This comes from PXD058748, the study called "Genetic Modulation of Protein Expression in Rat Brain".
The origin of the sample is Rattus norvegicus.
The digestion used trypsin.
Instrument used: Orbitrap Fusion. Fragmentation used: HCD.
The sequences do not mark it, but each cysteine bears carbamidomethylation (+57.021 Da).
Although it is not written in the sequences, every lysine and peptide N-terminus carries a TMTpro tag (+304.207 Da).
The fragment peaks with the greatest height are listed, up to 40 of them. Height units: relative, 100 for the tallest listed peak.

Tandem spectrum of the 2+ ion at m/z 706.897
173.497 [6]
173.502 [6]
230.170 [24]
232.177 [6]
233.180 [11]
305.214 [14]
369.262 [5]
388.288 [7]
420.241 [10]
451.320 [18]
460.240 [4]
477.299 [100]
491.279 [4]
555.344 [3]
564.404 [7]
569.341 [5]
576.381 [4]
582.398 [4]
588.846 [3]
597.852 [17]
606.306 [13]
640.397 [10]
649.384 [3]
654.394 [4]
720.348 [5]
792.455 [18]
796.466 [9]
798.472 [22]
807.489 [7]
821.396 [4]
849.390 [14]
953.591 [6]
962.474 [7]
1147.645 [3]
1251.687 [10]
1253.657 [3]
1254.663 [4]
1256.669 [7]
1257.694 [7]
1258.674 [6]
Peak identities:
  451.320 y1 +K
  564.404 y2 +L
  807.489 y4 +NE
  420.241 b1 +D
  491.279 b2 +A
  606.306 b3 +D
  720.348 b4 +N
  849.390 b5 +E
  962.474 b6 +L
  821.396 a5
  305.214 tag ion
Rank 1: DADNELK [99%]
Modifications: only the fixed ones
Formula: C48[13C]14H103N11[15N]4O21
Cleavages seen: 6 of 6
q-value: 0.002
Protein match: Metal transporter CNNM4 (Cnnm4, P0C588)
Residues: 535-541
Residues whose order the peaks leave open: none